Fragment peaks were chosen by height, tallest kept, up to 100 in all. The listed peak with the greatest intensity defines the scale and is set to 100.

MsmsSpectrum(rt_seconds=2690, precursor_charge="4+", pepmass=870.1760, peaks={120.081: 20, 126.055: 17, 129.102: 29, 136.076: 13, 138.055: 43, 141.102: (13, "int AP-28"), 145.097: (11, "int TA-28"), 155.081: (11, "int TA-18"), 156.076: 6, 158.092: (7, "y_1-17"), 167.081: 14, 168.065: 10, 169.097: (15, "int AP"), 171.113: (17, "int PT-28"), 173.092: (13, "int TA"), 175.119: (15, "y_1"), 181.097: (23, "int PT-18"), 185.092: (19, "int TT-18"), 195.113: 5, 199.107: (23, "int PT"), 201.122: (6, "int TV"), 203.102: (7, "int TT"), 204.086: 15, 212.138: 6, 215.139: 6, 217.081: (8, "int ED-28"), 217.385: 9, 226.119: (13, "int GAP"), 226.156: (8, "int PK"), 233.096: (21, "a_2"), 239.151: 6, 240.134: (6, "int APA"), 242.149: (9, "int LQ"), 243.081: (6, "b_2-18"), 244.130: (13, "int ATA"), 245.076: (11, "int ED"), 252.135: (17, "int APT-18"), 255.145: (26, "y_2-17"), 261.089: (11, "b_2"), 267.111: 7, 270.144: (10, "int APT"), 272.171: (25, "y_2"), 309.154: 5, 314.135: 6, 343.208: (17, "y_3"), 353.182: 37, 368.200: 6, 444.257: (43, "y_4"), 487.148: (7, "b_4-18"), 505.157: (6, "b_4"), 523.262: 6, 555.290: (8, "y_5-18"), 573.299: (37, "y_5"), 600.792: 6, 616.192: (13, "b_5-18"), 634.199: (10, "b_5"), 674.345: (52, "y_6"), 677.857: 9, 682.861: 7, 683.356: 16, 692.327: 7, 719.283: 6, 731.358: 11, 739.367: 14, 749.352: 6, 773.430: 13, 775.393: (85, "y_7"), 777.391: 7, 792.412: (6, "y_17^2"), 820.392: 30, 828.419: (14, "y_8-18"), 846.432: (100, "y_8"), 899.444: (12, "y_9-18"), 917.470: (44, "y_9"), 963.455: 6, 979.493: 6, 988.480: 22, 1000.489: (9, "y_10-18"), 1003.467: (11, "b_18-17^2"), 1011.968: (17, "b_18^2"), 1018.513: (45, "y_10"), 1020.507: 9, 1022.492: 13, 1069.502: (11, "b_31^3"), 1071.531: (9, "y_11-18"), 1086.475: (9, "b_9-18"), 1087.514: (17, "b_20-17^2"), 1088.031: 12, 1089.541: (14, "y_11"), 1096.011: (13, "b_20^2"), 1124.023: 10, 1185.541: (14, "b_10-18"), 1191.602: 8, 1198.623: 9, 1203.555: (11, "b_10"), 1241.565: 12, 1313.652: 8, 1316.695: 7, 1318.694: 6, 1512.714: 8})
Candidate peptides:
1. EMEDELQKTVPKEEHAGAPAPTATAATTETAPR (confident)
Mods: none; Molecular formula: C146H237N41O55S; Intensity explained: 65%; Neutral mass: 3476.675 Da; Residues the ladder does not order: E1-M2, E3-D4, L6-V10, P11-A16, G17-A18, P19-A20, P21-T22

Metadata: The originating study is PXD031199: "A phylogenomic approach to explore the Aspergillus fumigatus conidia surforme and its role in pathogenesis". Sample conditions: material: conidial surface peptides (trypsin shaving); medium: potato dextrose agar. Protein digestion was performed with trypsin. Instrument used: Q Exactive HF.